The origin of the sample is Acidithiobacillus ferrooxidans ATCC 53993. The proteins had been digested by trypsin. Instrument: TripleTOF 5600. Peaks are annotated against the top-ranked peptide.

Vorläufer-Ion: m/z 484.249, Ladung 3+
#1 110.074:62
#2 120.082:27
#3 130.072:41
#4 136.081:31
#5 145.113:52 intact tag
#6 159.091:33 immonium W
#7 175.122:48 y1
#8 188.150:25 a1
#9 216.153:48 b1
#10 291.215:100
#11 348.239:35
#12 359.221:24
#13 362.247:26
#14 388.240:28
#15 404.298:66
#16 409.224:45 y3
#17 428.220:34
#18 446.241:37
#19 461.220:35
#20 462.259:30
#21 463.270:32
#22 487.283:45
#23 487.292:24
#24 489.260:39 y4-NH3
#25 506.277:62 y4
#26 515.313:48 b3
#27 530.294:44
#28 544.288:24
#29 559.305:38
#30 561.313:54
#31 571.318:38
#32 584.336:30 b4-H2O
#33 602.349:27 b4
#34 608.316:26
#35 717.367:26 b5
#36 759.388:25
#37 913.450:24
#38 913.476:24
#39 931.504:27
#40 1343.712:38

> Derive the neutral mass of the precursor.
Result 1449.725 Da; calc: (m/z − 1.00728) × 3.

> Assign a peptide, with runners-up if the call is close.
[iTRAQ4plex]-AWLSDNNPAYR
Confidence: fairly high, 90%

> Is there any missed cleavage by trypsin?
Missed sites: 0.

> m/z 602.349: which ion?
The annotation at m/z 602.349 is b4, which stands for the first 4 residues (AWLS), charge 1+.

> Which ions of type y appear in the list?
y1, y3 and y4.

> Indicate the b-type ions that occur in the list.
b1, b3, b4 and b5.